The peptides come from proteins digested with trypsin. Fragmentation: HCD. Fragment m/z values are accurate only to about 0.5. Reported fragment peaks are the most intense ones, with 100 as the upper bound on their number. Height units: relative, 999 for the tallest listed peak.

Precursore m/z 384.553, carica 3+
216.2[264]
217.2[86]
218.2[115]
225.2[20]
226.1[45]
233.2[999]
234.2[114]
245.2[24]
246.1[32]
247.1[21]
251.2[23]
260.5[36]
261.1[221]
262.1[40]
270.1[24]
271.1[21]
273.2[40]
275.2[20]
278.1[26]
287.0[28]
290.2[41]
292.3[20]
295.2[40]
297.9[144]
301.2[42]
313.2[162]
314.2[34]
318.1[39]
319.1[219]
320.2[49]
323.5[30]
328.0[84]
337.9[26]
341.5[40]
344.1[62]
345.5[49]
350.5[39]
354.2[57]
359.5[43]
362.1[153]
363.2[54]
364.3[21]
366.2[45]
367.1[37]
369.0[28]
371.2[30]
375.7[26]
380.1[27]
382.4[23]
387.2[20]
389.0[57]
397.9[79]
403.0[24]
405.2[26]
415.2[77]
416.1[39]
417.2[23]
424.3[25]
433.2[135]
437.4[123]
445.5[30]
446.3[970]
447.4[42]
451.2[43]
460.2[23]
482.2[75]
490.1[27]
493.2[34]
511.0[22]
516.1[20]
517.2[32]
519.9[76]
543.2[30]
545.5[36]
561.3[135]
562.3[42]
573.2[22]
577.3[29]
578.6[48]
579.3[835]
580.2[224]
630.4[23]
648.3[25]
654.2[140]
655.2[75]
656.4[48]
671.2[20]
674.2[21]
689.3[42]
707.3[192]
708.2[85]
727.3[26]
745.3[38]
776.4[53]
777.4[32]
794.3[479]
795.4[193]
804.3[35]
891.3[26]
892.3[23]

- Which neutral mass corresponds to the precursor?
  That works out to 1150.637 Da: (m/z − 1.00728) × 3.

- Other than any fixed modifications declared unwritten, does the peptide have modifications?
  No, none to report.

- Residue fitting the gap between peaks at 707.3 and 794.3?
  Gap of 87.0 observed, consistent with residue mass 87.0 for serine (S).

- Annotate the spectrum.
  218.2 y2 +AK
319.1 y3 +T
482.2 y4 +Y
579.3 y5 +P
707.3 y6 +K
794.3 y7 +S
446.3 y8++ +P
297.9 y8+++
261.1 b2 +IF
573.2 b5 +PSK
561.3 y5-H2O
437.4 y8-H2O++
233.2 a2
562.3 y5-H2O 13C
580.2 y5 13C
708.2 y6 13C
795.4 y7 13C

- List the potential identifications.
  IFPSKPYTAK
Est. probability: 0.99